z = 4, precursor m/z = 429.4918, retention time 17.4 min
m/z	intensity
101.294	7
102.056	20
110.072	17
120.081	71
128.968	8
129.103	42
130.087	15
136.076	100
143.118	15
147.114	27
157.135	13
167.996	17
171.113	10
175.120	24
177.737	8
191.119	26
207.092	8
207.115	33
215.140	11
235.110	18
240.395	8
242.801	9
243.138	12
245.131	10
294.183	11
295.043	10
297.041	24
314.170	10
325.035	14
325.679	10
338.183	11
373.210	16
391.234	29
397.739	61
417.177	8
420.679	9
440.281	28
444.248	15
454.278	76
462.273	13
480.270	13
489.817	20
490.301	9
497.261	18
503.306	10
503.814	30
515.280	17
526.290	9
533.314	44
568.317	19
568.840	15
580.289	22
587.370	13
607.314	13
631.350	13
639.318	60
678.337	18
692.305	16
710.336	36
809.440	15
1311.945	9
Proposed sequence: RVRPVGELVENQYR (90%)
Modified residues: none; Bonds covered: 6 of 13; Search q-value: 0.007; Protein match: DNA-directed RNA polymerase subunit beta (rpoB, A0A4P6HLU9); Position in protein: 452-465; Stretches of unproven order: R1-E7, N11-Q12
Ions assigned: 102.056 is imm E; 120.081 is b2-NH3++; 136.076 is imm Y; 175.120 is y1; 338.183 is y2; 397.739 is b7++; 454.278 is b8++; 503.814 is b9++; 580.289 is y4; 692.305 is y5-NH3
Further peaks fit a co-eluting peptide: IRGMGYYAPEK/3 at m/z 428.89, with 147.114 is y1; 373.210 is y3; 444.248 is y4; 515.280 is b5; 607.314 is y5

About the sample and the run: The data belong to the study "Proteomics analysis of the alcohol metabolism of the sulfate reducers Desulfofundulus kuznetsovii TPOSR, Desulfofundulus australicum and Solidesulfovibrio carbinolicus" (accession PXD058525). Conditions of this sample: material: cells; genotype: wild type; treatment: electron donor: methanol; dose: 20 mM; medium: sulfate basal medium with cobalt and vitamin B12; time: mid-exponential phase. Peptides were generated by digestion with trypsin. Instrument = Orbitrap Exploris 480; fragmentation = HCD.